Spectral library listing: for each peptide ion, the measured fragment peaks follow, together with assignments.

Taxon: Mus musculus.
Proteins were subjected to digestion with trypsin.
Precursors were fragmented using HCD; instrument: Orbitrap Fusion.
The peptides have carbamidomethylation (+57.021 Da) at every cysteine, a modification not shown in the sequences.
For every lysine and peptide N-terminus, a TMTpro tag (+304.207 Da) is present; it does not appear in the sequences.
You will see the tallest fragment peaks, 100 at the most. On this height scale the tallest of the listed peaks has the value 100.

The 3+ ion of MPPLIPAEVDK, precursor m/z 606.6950
101.001: 2.0
102.055: 2.0 = imm(E)
120.081: 9.5
136.076: 4.1
140.417: 2.9
140.469: 3.2
141.103: 16.7 = PA-CO internal
143.957: 2.9
168.437: 3.1
169.097: 34.1 = PA internal
173.498: 72.1
173.507: 4.8
173.762: 3.4
175.553: 3.9
183.113: 3.8
195.112: 3.3 = PP internal
201.087: 5.0 = AE internal
201.123: 3.5
201.887: 3.3
225.124: 4.5
230.171: 4.9
267.158: 15.7
270.146: 5.2
286.169: 4.1
298.141: 34.4 = PAE internal
305.216: 9.7 = cleaved tag
308.198: 11.0 = PPL internal
369.214: 5.9
388.290: 4.0
393.287: 7.7
408.262: 6.6 = a1
418.300: 6.1
421.283: 11.5 = PPLI internal
435.253: 9.6
436.257: 100.0 = b1
451.322: 43.5 = y1
476.717: 4.2
476.762: 4.7
476.804: 5.2
476.840: 6.9
481.780: 16.3 = y6(2+)
529.000: 3.9
531.386: 7.0
533.308: 9.9 = b2
546.360: 4.2
566.349: 45.9 = y2
580.367: 5.9
645.429: 6.3
665.417: 26.0 = y3
715.134: 4.2
715.453: 9.5 = a4
742.450: 7.0
743.447: 44.4 = b4
794.460: 13.6 = y4
856.531: 26.4 = b5
865.499: 12.4 = y5
962.552: 22.8 = y6
978.197: 4.0
1209.336: 5.1
1248.520: 4.7
1344.029: 3.9
1708.948: 4.5
1726.453: 5.1
P(correct): 0.99

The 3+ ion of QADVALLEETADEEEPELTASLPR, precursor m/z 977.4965
101.630: 2.8
102.055: 2.6 = imm(E)
104.429: 3.2
123.705: 3.4
138.055: 13.8
144.983: 3.3
156.320: 3.5
159.909: 3.8
162.885: 3.7
168.904: 3.7
169.077: 3.6
173.092: 4.9 = TA internal
173.499: 100.0
175.120: 6.5 = y1
199.109: 4.7 = EP-CO internal
222.361: 4.7
225.962: 3.8
227.103: 11.6 = EP internal
241.083: 8.5 = EE-H2O internal
243.135: 10.7 = LE internal
245.077: 5.9 = DE internal
251.600: 4.7
255.145: 7.5 = y2-NH3
259.093: 9.9 = EE internal
272.173: 33.0 = y2
329.845: 6.0
342.494: 5.5
352.192: 5.0
359.708: 25.0
385.256: 6.9 = y3
395.227: 30.4
399.278: 4.3
433.274: 7.8 = b1
451.323: 11.6
451.769: 14.1
472.290: 8.0 = y4
476.932: 7.2
476.981: 4.7
477.019: 8.8
508.308: 7.8
508.812: 9.4
516.553: 4.7
543.327: 10.0 = y5
548.377: 9.7
619.340: 30.5 = b3
644.375: 9.9 = y6
718.410: 21.9 = b4
742.764: 4.9
752.043: 4.6
757.458: 7.2 = y7
789.446: 86.0 = b5
902.436: 8.0
902.530: 60.3 = b6
956.484: 5.3
983.556: 63.3 = y9
1015.612: 17.7 = b7
1082.561: 5.1
1112.591: 13.0 = y10
1144.660: 9.9 = b8
1204.212: 5.6
1237.509: 5.7
1241.644: 7.2 = y11
1242.639: 8.0 = y11 iso1
1485.708: 11.9 = y13
1549.451: 5.6
P(correct): 0.99

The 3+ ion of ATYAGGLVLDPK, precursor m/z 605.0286
101.071: 1.8
102.055: 2.1
110.071: 5.5
120.081: 5.0
136.076: 7.1 = imm(Y)
173.501: 24.6
183.149: 5.9
185.092: 3.6 = DP-CO internal
185.165: 3.1 = LV-CO internal
186.087: 1.8 = AGG internal
200.103: 4.4
201.088: 2.0
201.123: 2.1 = LD-CO internal
211.144: 3.7
213.087: 2.3 = DP internal
213.160: 3.4 = LV internal
217.134: 3.2
229.119: 2.0 = LD internal
230.170: 7.3
232.177: 1.7
233.180: 3.4
245.078: 1.9
245.129: 3.7
274.690: 25.8 = y2(2+)
279.134: 17.0
305.215: 6.5 = cleaved tag
311.683: 2.0
320.687: 1.9
329.187: 6.6
338.204: 7.4
343.184: 10.7
356.204: 15.2
360.126: 1.9
360.176: 2.0
361.158: 1.8
376.252: 8.2 = b1
384.715: 11.7
388.288: 4.1
391.710: 2.3
392.211: 4.0
402.233: 2.8
413.225: 10.4
418.298: 2.9
419.739: 1.7
420.243: 5.7
434.256: 7.0
437.252: 2.1
448.253: 4.1
448.754: 5.8
450.317: 2.6
451.321: 41.8 = y1
457.172: 2.1
469.767: 1.9
474.198: 4.5
476.608: 1.8
476.648: 1.9
477.301: 7.9 = b2
491.280: 14.6
507.113: 1.7
516.290: 2.6
520.303: 2.0
524.876: 2.1
529.784: 2.5
530.287: 3.3
530.787: 6.0
547.373: 7.9
548.300: 7.8
548.375: 85.1 = y2
550.388: 1.7
564.406: 10.3
576.368: 2.3
612.368: 1.8 = a3
622.355: 2.0 = b3-H2O
640.365: 19.8 = b3
657.365: 4.5
663.400: 13.7 = y3
675.402: 10.6
679.434: 6.8
685.361: 9.5
686.364: 9.8
711.402: 8.7 = b4
768.422: 8.4 = b5
776.485: 7.1 = y4
797.449: 2.4 = a6
803.460: 7.1
810.473: 4.3
824.442: 7.6
825.352: 3.1
825.445: 100.0 = b6
874.491: 3.0
910.534: 9.5 = a7
937.531: 2.1
938.529: 38.3 = b7
1037.599: 5.4 = b8
1046.566: 3.0
1048.559: 3.2
1053.578: 1.8
1092.936: 1.8
1265.712: 1.7 = b10
1621.820: 1.8
P(correct): 0.99

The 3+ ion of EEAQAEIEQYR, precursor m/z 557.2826
101.071: 15.8 = imm(Q)
102.055: 13.0 = imm(E)
110.071: 11.1
112.087: 4.9 = imm(R-NH3)
136.076: 8.0 = imm(Y)
155.082: 5.4
158.092: 18.2 = y1-NH3
173.092: 5.3
173.497: 70.0
173.506: 7.6
175.119: 35.5 = y1
197.128: 5.6
200.103: 9.4
200.139: 4.8
201.087: 11.1
215.139: 7.5
230.170: 10.4
232.177: 5.9
233.180: 6.4
243.134: 6.8
259.185: 4.5
262.151: 54.3
305.215: 14.5 = cleaved tag
310.292: 4.4
317.673: 6.1
321.156: 10.7 = y2-NH3
338.183: 7.8 = y2
369.263: 19.1
381.700: 6.4
391.194: 10.1
425.806: 7.8
434.258: 37.0 = b1
449.216: 6.5 = y3-NH3
451.321: 13.7
466.240: 24.4 = y3
472.978: 4.4
477.066: 6.2
477.156: 5.1
477.191: 5.4
482.348: 7.8
535.305: 6.3 = a2
538.354: 16.0
546.866: 12.1
547.342: 7.7
563.300: 100.0 = b2
564.366: 5.5
575.379: 7.2
577.260: 27.7
595.284: 49.1 = y4
606.342: 11.9 = a3
607.035: 4.7
609.393: 6.4
616.329: 7.0 = b3-H2O
634.337: 52.3 = b3
639.901: 15.0
651.364: 13.8
675.398: 12.0
690.423: 6.5
704.421: 14.5
706.298: 8.5
708.368: 51.6 = y5
709.415: 8.6
718.905: 6.1
720.908: 6.1
746.414: 8.4
748.922: 10.6
753.930: 42.3
754.426: 67.6
754.926: 70.6
756.931: 43.8
757.433: 63.0
762.396: 28.4 = b4
769.423: 10.0
771.428: 8.5
780.447: 7.8
819.395: 21.8 = y6-H2O
833.437: 9.1 = b5
837.410: 41.5 = y6
872.424: 5.4
908.447: 47.5 = y7
932.466: 9.3
962.478: 13.3 = b6
985.237: 5.6
1050.837: 4.5
1209.204: 4.4
1275.657: 5.7
1311.942: 4.7
1328.685: 5.2
1330.690: 7.3
1341.715: 7.2
1344.706: 13.8
1346.705: 27.8
1348.700: 25.3
1352.721: 19.7
1354.719: 12.8
1356.746: 8.1
1358.741: 30.6
1360.735: 14.2
1375.694: 8.2
1386.717: 6.3
P(correct): 0.99